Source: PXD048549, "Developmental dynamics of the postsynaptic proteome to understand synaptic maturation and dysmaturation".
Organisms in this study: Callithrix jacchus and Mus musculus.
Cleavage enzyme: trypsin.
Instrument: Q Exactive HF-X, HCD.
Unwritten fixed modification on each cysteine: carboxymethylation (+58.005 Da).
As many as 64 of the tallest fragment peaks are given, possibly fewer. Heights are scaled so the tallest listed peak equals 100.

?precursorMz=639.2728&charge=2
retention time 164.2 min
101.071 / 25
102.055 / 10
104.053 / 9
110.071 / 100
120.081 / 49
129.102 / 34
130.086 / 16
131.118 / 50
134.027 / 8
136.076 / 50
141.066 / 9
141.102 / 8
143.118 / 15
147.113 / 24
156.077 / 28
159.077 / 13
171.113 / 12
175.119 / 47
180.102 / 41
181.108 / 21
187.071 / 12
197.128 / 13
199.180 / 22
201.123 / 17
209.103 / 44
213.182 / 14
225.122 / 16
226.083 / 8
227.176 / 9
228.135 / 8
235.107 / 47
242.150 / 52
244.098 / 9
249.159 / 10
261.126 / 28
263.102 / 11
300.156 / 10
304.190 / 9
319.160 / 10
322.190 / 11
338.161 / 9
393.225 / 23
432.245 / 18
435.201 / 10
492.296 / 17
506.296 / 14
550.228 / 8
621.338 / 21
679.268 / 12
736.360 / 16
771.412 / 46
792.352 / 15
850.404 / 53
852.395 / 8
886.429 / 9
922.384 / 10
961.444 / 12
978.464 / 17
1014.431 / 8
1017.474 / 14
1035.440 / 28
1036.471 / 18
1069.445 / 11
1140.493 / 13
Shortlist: {"HAFDMEDLGDK": "85%", "something else": "15%"}
Modified residues: none
Molecular formula: C54H80N14O20S
Theoretical neutral mass: 1276.5394 Da
Intensity explained: 28%
Measured neutral mass: 1276.531 Da
Explained peaks:
ion	m/z
y(1)	147.113
y(3)	319.160
y(4)	432.245
y(8)	922.384
y(9)	1069.445
y(10)	1140.493
b(2)	209.103
y(1)-H2O	129.102
y(1)-NH3	130.086
b(3)-H2O	338.161
a(2)	181.108
imm(E)	102.055
imm(M)	104.053
imm(H)	110.071
imm(F)	120.081